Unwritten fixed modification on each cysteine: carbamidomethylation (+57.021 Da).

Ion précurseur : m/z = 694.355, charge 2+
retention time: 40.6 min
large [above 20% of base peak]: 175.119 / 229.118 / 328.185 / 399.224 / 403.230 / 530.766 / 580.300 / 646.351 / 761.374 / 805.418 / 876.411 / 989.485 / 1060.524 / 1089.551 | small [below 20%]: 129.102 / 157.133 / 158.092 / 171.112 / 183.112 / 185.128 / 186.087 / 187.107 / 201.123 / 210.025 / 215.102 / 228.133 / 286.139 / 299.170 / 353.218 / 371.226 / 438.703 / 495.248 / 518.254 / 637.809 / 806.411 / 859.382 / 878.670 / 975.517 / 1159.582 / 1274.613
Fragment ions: 175.119 y1; 403.230 y3; 518.254 y4; 646.351 y5; 761.374 y6; 876.411 y7; 438.703 y7^2+; 989.485 y8; 495.248 y8^2+; 1060.524 y9; 530.766 y9^2+; 1159.582 y10; 580.300 y10^2+; 1274.613 y11; 637.809 y11^2+; 229.118 b2; 328.185 b3; 399.224 b4; 158.092 y1-NH3; 859.382 y7-NH3; 201.123 a2; 371.226 a4; 157.133 int AI-CO; 171.112 int VA; 185.128 int AI; 187.107 int DV-CO; 215.102 int DV; 286.139 int DVA
Candidate: IDVAIDDKDLDR [99%]
Backbone bonds with an ion: 10 of 11
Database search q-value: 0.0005
Neutral mass: 1386.695 Da
Residues whose order the peaks leave open: L10-D11

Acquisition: Proteolysis was carried out with trypsin. Instrument of acquisition: Q Exactive.